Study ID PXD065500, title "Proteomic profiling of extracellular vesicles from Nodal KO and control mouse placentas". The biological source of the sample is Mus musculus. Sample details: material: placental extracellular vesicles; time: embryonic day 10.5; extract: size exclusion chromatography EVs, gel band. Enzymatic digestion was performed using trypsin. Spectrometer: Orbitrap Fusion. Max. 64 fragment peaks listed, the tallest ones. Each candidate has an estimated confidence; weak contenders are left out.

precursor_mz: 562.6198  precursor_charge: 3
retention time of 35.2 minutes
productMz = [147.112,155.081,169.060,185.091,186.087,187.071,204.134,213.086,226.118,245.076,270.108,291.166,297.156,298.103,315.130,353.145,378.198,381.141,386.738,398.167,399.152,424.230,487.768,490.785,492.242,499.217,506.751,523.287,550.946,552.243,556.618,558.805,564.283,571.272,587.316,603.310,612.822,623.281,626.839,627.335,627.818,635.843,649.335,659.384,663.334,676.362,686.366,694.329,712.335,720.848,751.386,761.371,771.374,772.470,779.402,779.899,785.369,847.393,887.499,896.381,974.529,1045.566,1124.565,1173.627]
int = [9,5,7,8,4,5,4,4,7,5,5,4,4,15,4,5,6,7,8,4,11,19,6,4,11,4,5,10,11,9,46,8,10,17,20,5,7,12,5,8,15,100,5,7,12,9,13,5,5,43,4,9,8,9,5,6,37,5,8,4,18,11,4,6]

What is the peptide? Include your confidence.
QGETPGAASDLNRLEK
Chance of being right: 0.99

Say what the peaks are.
147.11 (y1), 659.38 (y5), 772.47 (y6), 386.74 (y6++), 887.50 (y7), 974.53 (y8), 487.77 (y8++), 1045.57 (y9), 523.29 (y9++), 558.81 (y10++), 1173.63 (y11), 587.32 (y11++), 635.84 (y12++), 686.37 (y13++), 779.40 (y15++), 186.09 (b2), 315.13 (b3), 712.34 (b8), 626.84 (y12-H2O++), 627.34 (y12-NH3++), 169.06 (b2-NH3), 298.10 (b3-NH3), 398.17 (b4-H2O), 399.15 (b4-NH3), 552.24 (b6-H2O), 623.28 (b7-H2O), 896.38 (b10-H2O), 761.37 (b15-H2O++), 556.62 (parent-H2O+++), 155.08 (internal-PG), 187.07 (internal-GE), 226.12 (internal-PGA), 297.16 (internal-PGAA), 499.22 (internal-PGAASD), 779.90 (y15++ iso1)

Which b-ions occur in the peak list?
b2, b3 and b8.

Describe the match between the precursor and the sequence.
Calculated m/z 562.6200 implies an error of -0.3 ppm.